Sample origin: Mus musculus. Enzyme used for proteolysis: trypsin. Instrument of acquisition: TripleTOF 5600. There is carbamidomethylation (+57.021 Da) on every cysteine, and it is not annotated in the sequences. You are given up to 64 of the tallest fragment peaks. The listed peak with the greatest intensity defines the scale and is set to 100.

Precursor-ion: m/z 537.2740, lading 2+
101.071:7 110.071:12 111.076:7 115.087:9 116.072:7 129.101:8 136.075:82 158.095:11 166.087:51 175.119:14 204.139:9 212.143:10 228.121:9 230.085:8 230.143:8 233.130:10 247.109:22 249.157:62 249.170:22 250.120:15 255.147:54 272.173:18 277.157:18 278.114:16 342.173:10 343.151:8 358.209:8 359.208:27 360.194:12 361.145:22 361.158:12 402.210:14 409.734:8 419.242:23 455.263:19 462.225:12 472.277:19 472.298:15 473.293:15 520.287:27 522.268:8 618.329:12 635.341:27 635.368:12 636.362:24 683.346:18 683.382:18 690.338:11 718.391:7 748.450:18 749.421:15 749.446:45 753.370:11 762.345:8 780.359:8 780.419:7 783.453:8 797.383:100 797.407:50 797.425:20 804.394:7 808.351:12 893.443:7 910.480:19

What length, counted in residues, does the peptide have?
8 residues.

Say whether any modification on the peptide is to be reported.
No, none to report.

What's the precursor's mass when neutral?
(m/z − 1.00728) × 2 = 1072.533 Da.

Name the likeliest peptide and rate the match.
YINYTFPR [0.99]

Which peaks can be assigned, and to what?
175.12 [y1 +R]; 272.17 [y2 +P]; 419.24 [y3 +F]; 520.29 [y4 +T]; 683.35 [y5 +Y]; 342.17 [y5 2+]; 797.38 [y6 +N]; 910.48 [y7 +I]; 277.16 [b2 +YI]; 158.10 [y1-NH3]; 255.15 [y2-NH3]; 402.21 [y3-NH3]; 780.36 [y6-NH3]; 893.44 [y7-NH3]; 249.16 [a2]; 136.08 [immonium Y]

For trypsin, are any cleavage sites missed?
No.

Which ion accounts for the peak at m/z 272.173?
At m/z 272.173 the ion is y2, which denotes the last 2 residues (PR), charge 1+.